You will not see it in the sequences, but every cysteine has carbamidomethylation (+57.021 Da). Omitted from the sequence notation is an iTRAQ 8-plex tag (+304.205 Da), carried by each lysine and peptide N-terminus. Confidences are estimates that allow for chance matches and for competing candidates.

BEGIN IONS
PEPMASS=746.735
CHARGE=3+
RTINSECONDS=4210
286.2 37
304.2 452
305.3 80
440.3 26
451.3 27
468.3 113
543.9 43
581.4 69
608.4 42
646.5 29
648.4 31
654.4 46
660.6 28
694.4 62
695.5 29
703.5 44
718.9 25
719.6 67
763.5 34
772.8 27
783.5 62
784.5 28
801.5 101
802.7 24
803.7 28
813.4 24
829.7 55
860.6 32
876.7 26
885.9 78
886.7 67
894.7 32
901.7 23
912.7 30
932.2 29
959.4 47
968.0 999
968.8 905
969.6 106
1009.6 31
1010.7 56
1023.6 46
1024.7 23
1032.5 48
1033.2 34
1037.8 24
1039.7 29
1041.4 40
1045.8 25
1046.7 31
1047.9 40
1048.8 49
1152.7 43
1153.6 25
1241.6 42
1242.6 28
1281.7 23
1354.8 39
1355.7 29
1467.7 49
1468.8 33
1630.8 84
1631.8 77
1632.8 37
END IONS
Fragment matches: 304.2 y(2) +ER; 801.5 y(7); 543.9 y(9)²⁺ +ER; 608.4 y(10)²⁺ +E; 772.8 y(13)²⁺ +SLE; 468.3 b(1) +Y; 581.4 b(2) +L; 694.4 b(3) +L; 894.7 b(5) +SL; 1023.6 b(6) +E; 1152.7 b(7) +E; 1281.7 b(8) +E; 719.6 b(9)²⁺ +R; 803.7 b(11)²⁺ +PA; 968.0 b(14)²⁺ +LTD; 286.2 y(2)-H2O; 783.5 y(7)-H2O; 763.5 b(4)-H2O; 440.3 a(1); 695.5 b(3) isotope; 802.7 y(7) isotope; 1024.7 b(6) isotope; 1153.6 b(7) isotope
Possible peptides:
- YLLSLEEERPALTDER, 0.99
Modifications: only the fixed ones
Explained intensity: 48%
Bond coverage: 10 of 15
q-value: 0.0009
Protein match: Protein PAT1 homolog 1 (Patl1, B5DF93)
Precursor neutral mass: 2237.183 Da
Residues the ladder does not order: S4-L5, P10-A11, L12-D14, E15-R16

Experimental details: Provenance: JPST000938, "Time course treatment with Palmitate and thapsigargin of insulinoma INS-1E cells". Source organism: Rattus rattus. Conditions of this sample: material: INS-1E insulinoma cells; strain: INS-1E. Proteolytic enzyme: trypsin. The instrument in this experiment was LTQ Orbitrap Velos; ions were fragmented by CID. Fragments were measured at unit resolution, so match them within 0.5 m/z.